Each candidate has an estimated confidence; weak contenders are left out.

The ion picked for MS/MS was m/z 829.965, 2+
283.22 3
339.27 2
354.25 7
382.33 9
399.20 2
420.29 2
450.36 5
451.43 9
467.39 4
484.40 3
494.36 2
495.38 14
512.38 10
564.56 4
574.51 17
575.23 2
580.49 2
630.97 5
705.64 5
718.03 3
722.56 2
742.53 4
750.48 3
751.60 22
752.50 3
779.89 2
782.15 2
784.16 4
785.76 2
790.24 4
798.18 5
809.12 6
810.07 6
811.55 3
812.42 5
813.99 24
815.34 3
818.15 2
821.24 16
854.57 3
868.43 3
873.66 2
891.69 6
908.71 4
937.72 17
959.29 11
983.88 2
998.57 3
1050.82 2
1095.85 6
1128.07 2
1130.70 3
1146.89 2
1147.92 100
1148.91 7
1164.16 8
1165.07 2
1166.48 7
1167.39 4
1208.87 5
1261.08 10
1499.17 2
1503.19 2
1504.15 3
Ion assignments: 451.43 -> y1 +K(tmtpro); 580.49 -> y2 +E; 751.60 -> y4 +GN; 937.72 -> y5 +W; 1050.82 -> y6 +L; 1147.92 -> y7 +P; 574.51 -> y7 2+; 1261.08 -> y8 +L; 399.20 -> b4; 512.38 -> b5 +L; 722.56 -> b7 +PL; 908.71 -> b8 +W; 1208.87 -> b11 +GNE; 1130.70 -> y7-NH3; 283.22 -> b3-NH3; 382.33 -> b4-NH3; 494.36 -> b5-H2O; 495.38 -> b5-NH3; 705.64 -> b7-NH3; 891.69 -> b8-NH3; 484.40 -> a5; 821.24 -> p-H2O 2+; 752.50 -> y4 iso1; 1148.91 -> y7 iso1
Candidate sequences:
1. QGNVLPLWGNEK(tmtpro) | 99%
Mods: a TMTpro tag on K12
Formula: C69[13C]7H120N18[15N]2O21
Calculated monoisotopic mass: 1657.9112 Da
Organism: Homo sapiens

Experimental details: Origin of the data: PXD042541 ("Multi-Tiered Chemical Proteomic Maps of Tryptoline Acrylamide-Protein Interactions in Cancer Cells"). Sample from Homo sapiens. Human cancer cells treated with alkynylated stereoprobes; labelled proteins enriched and analysed by multiplexed chemoproteomic LC-MS/MS on Orbitrap Fusion/Eclipse. Cleaved with trypsin. Frag. method: CID. The fragment scans are low resolution (about ±0.5 m/z).